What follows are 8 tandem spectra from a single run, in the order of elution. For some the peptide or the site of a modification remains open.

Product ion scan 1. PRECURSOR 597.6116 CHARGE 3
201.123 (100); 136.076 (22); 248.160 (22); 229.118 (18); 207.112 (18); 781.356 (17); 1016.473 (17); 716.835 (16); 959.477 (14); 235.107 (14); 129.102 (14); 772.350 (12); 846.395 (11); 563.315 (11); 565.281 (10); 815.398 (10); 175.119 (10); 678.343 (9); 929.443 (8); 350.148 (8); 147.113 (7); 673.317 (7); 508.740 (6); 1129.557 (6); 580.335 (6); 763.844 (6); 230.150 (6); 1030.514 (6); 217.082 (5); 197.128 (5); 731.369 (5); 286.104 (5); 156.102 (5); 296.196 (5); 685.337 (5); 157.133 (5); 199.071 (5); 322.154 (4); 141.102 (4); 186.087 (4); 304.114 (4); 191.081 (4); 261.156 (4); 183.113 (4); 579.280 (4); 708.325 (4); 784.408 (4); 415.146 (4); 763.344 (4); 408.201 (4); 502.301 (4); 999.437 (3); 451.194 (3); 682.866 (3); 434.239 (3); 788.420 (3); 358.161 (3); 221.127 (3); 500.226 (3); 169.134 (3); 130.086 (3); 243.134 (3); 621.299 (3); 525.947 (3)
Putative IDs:
1. DIESSELSNHDSSTLR picked at isotope +1 (secure, 99%)
Calculated monoisotopic mass: 1788.8126 Da | Intensity explained: 54% | Backbone bonds with an ion: 10 of 15 | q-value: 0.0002 | Residues whose order the peaks leave open: D1-I2, S5-E6, S12-L15
Fragment annotation: 175.119: y1+ | 199.071: int ES-H2O | 201.123: a2+ | 217.082: int ES | 229.118: b2+ | 243.134: int IE | 286.104: int ESS-H2O | 304.114: int ESS | 358.161: b3+ | 408.201: y7++ | 500.226: y9-NH3++ | 508.740: y9++ | 563.315: y5+ | 565.281: y10++ | 673.317: y12++ | 678.343: y6+ | 708.325: y13-NH3++ | 716.835: y13++ | 772.350: y14-H2O++ | 781.356: y14++ | 815.398: y7+ | 929.443: y8+ | 999.437: y9-NH3+ | 1016.473: y9+ | 1129.557: y10+

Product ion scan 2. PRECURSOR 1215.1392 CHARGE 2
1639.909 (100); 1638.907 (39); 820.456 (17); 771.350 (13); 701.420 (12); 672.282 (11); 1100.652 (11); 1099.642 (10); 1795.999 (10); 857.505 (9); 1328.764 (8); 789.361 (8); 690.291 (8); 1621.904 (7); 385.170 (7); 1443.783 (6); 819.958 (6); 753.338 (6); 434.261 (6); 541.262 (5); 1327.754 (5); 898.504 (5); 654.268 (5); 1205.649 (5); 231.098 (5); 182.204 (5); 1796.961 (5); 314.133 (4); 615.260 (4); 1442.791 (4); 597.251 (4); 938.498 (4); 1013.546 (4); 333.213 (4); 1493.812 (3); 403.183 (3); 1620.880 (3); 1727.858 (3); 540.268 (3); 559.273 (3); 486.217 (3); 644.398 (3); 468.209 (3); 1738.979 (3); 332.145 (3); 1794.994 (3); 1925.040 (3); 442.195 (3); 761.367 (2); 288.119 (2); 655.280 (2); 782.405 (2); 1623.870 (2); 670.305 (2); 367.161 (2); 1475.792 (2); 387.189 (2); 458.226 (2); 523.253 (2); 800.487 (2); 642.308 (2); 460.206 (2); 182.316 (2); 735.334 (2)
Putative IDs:
1. TETATEGVPVDLDNKGVGPITSVK picked at isotope +2 (secure, 99%)
Calculated monoisotopic mass: 2426.2540 Da | Intensity explained: 77% | Backbone bonds with an ion: 15 of 23 | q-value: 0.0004 | Residues whose order the peaks leave open: T1-E2, T5-E6, P9-V10, L12-D13, N14-K15, P19-I20, S22-K24
Fragment annotation: 231.098: b2+ | 288.119: int TEG | 314.133: b3-H2O+ | 332.145: b3+ | 333.213: y3+ | 385.170: b4-H2O+ | 387.189: int TEGV | 403.183: b4+ | 434.261: y4+ | 486.217: b5-H2O+ | 540.268: int PVDLD | 615.260: b6-H2O+ | 644.398: y6+ | 672.282: b7-H2O+ | 690.291: b7+ | 701.420: y7+ | 761.367: a8+ | 771.350: b8-H2O+ | 789.361: b8+ | 800.487: y8+ | 819.958: y16++ | 820.456: y16++ iso1 | 857.505: y9+ | 1099.642: y11+ | 1100.652: y11+ iso1 | 1327.754: y13+ | 1328.764: y13+ iso1 | 1442.791: y14+ | 1443.783: y14+ iso1 | 1620.880: y16-H2O+ | 1638.907: y16+ | 1639.909: y16+ iso1 | 1794.994: y18+ | 1795.999: y18+ iso1

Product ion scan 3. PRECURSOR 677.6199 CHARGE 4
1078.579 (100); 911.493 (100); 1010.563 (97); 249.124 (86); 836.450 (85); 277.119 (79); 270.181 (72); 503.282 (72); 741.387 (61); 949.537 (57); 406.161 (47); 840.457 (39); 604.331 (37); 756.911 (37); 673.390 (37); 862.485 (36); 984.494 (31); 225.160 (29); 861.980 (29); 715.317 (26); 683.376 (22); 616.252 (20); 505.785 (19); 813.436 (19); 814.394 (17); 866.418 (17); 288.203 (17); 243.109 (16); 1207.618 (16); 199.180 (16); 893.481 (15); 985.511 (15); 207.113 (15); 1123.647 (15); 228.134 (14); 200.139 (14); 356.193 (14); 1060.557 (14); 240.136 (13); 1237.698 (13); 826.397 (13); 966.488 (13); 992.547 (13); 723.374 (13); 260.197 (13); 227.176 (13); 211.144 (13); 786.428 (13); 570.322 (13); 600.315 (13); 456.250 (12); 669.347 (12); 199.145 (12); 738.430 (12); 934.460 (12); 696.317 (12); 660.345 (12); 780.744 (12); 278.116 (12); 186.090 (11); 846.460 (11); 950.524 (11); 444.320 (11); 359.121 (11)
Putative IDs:
1. GLVVDDQKEPLFGANIVAVHTPTGTK picked at isotope +1 (probable, 90%)
Calculated monoisotopic mass: 2705.4388 Da | Intensity explained: 48% | Backbone bonds with an ion: 12 of 25 | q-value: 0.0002 | Residues whose order the peaks leave open: G1-V3, V4-E9, P10-L11, G13-A14, P22-K26
Fragment annotation: 199.145: int VV | 200.139: int NI-CO | 211.144: int PL | 228.134: int NI | 243.109: int GAN | 270.181: b3+ | 356.193: int GANI | 359.121: int DDQ | 456.250: y9++ | 503.282: y5+ | 505.785: y10++ | 600.315: int PLFGAN | 604.331: y6+ | 683.376: y14++ | 723.374: y7-H2O+ | 741.387: y7+ | 756.911: y15++ | 840.457: y8+ | 861.980: y17++ | 862.485: y17++ iso1 | 893.481: y9-H2O+ | 911.493: y9+ | 966.488: b9-H2O+ | 984.494: b9+ | 992.547: y10-H2O+ | 1010.563: y10+ | 1123.647: y11+ | 1237.698: y12+

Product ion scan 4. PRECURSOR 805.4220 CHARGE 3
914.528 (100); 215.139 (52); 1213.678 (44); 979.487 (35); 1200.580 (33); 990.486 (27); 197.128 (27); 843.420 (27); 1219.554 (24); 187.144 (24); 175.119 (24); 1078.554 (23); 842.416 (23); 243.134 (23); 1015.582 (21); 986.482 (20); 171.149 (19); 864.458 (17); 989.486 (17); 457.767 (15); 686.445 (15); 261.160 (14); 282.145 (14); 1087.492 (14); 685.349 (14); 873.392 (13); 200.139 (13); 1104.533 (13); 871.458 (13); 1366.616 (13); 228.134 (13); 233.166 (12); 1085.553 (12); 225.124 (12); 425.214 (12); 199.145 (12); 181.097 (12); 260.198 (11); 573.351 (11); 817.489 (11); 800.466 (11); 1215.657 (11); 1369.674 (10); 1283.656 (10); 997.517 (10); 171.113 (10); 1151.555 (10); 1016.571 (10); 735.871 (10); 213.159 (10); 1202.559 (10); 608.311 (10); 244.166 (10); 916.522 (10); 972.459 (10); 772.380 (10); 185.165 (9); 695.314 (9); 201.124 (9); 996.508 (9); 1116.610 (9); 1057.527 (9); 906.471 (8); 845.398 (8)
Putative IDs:
1. IN[Deamidated]GKTEQVDVDPTTPMLWVLR picked at isotope +1 (uncertain, 45%)
2. INGKTEQ[Deamidated]VDVDPTTPMLWVLR picked at isotope +1 (uncertain, 45%)
Fragment annotation under the best match: 175.119: y1+ | 201.124: a2+ | 457.767: y7++ | 573.351: y4+ | 686.445: y5+ | 772.380: b7+ | 817.489: y6+ | 871.458: b8+ | 914.528: y7+ | 986.482: b9+ | 1015.582: y8+ | 1085.553: b10+ | 1116.610: y9+ | 1200.580: b11+ | 1213.678: y10+

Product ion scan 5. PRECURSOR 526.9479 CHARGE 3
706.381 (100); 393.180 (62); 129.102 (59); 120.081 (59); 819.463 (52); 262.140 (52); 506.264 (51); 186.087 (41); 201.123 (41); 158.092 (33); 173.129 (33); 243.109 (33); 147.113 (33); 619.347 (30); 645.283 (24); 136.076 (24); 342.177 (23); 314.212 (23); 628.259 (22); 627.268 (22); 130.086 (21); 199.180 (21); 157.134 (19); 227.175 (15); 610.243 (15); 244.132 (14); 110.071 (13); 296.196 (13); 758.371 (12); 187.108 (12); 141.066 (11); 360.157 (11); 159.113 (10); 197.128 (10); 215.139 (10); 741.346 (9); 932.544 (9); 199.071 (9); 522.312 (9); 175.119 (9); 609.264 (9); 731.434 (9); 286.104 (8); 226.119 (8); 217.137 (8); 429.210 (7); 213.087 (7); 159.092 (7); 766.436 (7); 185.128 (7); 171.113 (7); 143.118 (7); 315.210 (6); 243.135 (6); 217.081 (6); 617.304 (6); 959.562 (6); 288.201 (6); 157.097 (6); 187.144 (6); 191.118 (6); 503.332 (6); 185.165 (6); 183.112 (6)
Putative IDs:
1. NAGVSSEILSLIMDK picked at isotope +2 (secure, 99%)
Calculated monoisotopic mass: 1575.8178 Da | Intensity explained: 73% | Backbone bonds with an ion: 12 of 14 | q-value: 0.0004 | Residues whose order the peaks leave open: N1-A2, S6-E7
Fragment annotation: 129.102: y1-H2O+ | 130.086: y1-NH3+ | 147.113: y1+ | 157.097: int GV | 158.092: a2+ | 159.113: int VS-CO | 173.129: int LS-CO | 183.112: int LS-H2O | 186.087: b2+ | 187.108: int VS | 199.071: int SE-H2O | 199.180: int IL-CO | 201.123: int LS | 215.139: int EI-CO | 217.081: int SE | 227.175: int IL | 243.109: b3+ | 243.135: int EI | 244.132: y2-H2O+ | 262.140: y2+ | 342.177: b4+ | 360.157: int IMD | 393.180: y3+ | 429.210: b5+ | 506.264: y4+ | 619.347: y5+ | 627.268: b7-H2O+ | 628.259: b7-NH3+ | 645.283: b7+ | 706.381: y6+ | 741.346: b8-NH3+ | 758.371: b8+ | 819.463: y7+ | 932.544: y8+

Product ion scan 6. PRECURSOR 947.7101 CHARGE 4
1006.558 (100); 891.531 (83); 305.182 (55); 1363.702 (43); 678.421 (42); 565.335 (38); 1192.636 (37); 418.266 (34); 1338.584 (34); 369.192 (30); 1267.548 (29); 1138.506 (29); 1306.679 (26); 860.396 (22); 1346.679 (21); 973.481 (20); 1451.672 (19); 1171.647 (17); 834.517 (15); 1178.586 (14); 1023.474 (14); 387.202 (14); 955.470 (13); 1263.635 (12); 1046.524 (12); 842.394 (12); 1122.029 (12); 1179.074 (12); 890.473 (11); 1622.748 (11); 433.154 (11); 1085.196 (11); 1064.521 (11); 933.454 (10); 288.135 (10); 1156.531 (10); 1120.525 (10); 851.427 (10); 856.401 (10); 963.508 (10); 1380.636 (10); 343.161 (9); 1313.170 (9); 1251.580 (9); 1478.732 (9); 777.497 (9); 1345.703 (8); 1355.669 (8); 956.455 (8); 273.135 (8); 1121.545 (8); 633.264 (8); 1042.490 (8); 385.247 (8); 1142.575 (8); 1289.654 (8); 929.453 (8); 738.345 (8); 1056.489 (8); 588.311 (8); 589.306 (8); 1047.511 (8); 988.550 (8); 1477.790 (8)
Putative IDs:
1. VTWMDGGLLPER[Deamidated]PEELGDDEALGNWDGGVLFIGTK (probable, 90%)
Calculated monoisotopic mass: 3786.8087 Da | Intensity explained: 63% | Backbone bonds with an ion: 18 of 34 | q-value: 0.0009 | Residues whose order the peaks leave open: V1-W3, M4-D5, G6-L8, P10-E15, L16-D19, E20-A21, G33-K35
Fragment annotation: 288.135: int TW | 305.182: y3+ | 343.161: int DGGL | 369.192: b3-H2O+ | 387.202: b3+ | 418.266: y4+ | 433.154: int WMD | 565.335: y5+ | 588.311: y11-NH3++ | 633.264: b5+ | 678.421: y6+ | 777.497: y7+ | 834.517: y8+ | 842.394: b8-H2O+ | 856.401: b15++ | 860.396: b8+ | 891.531: y9+ | 955.470: b9-H2O+ | 973.481: b9+ | 988.550: y10-H2O+ | 1006.558: y10+ | 1056.489: b19++ | 1156.531: b21++ | 1192.636: y11+ | 1289.654: y12-NH3+ | 1306.679: y12+ | 1345.703: y13-H2O+ | 1346.679: y13-NH3+ | 1363.702: y13+

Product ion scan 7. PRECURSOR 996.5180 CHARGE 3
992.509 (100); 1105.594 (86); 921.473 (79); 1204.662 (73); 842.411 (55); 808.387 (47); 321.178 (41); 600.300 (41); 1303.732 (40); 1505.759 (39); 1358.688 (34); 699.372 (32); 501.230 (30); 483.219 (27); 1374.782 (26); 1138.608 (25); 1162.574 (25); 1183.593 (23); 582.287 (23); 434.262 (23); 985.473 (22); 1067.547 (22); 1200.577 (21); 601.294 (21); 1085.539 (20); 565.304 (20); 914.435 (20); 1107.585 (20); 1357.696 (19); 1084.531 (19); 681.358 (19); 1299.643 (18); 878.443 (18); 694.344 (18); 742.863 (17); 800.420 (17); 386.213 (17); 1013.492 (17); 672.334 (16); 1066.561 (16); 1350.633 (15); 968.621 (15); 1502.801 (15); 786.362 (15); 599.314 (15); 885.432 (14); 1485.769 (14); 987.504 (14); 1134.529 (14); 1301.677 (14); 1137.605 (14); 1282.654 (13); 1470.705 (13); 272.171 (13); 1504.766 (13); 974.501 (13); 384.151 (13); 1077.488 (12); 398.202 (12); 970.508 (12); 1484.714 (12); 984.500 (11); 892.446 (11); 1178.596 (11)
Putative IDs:
1. AGSN[Deamidated]AVVVTGLDDVNAQAVVLAINEMLSSK picked at isotope +1 (probable, 90%)
Calculated monoisotopic mass: 2985.5329 Da | Intensity explained: 55% | Backbone bonds with an ion: 19 of 29 | Residues whose order the peaks leave open: A1-V6, G10-D12, N15-A16, S28-K30
Fragment annotation: 321.178: y3+ | 384.151: b5-H2O+ | 434.262: y4+ | 483.219: b6-H2O+ | 501.230: b6+ | 565.304: y5+ | 582.287: b7-H2O+ | 600.300: b7+ | 681.358: b8-H2O+ | 694.344: y6+ | 699.372: b8+ | 800.420: b9+ | 808.387: y7+ | 921.473: y8+ | 974.501: y9-H2O+ | 992.509: y9+ | 1067.547: b12-H2O+ | 1085.539: b12+ | 1105.594: y10+ | 1200.577: b13+ | 1204.662: y11+ | 1299.643: b14+ | 1303.732: y12+ | 1374.782: y13+ | 1484.714: b16+

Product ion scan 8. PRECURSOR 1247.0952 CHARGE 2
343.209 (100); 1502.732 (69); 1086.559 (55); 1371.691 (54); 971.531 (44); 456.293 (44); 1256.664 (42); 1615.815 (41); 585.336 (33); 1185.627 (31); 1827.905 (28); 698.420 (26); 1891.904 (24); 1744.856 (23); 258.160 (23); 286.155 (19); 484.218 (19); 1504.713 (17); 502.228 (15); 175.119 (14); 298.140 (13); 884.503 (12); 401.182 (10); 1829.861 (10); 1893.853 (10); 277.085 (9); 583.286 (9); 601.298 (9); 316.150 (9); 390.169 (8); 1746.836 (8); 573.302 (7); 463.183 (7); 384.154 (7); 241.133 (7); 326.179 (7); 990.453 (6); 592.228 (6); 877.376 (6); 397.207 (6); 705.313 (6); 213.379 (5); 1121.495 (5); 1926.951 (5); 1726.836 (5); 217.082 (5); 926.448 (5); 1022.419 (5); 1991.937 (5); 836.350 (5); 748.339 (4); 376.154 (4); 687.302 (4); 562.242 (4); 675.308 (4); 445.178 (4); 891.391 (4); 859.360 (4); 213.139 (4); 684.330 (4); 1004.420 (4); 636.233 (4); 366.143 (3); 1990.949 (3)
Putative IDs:
1. WVDTVM[Oxidation]ELMDAVDSWIELPAR picked at isotope +1 (secure, 99%)
Calculated monoisotopic mass: 2491.1763 Da | Intensity explained: 86% | Backbone bonds with an ion: 18 of 20 | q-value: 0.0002 | Residues whose order the peaks leave open: W1-V2, P19-A20
Fragment annotation: 175.119: y1+ | 217.082: int DT | 258.160: a2+ | 277.085: int M[Oxidation]E | 286.155: b2+ | 298.140: int VDT-H2O | 316.150: int VDT | 326.179: y3-NH3+ | 343.209: y3+ | 376.154: int VM[Oxidation]E | 390.169: int M[Oxidation]EL | 401.182: b3+ | 456.293: y4+ | 463.183: int DTVM[Oxidation] | 484.218: b4-H2O+ | 502.228: b4+ | 573.302: a5+ | 583.286: b5-H2O+ | 585.336: y5+ | 601.298: b5+ | 698.420: y6+ | 748.339: b6+ | 859.360: b7-H2O+ | 877.376: b7+ | 884.503: y7+ | 971.531: y8+ | 990.453: b8+ | 1086.559: y9+ | 1121.495: b9+ | 1185.627: y10+ | 1256.664: y11+ | 1371.691: y12+ | 1502.732: y13+ | 1615.815: y14+ | 1726.836: y15-H2O+ | 1744.856: y15+ | 1827.905: y16-CH4SO+ | 1891.904: y16+ | 1990.949: y17+ | 1991.937: y17+ iso1

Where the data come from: The analysed material came from Maribacter sp. MAR_2009_72. Sample details: strain: MAR_2009_72 (DSM 29384); material: cells; medium: HaHa_100V with 0.3 g/L casamino acids; treatment: galactose; dose: 2 g/L; time: harvest at OD600 0.25. Proteolysis was carried out with trypsin. The spectra come from Q Exactive HF, and fragmentation was by HCD.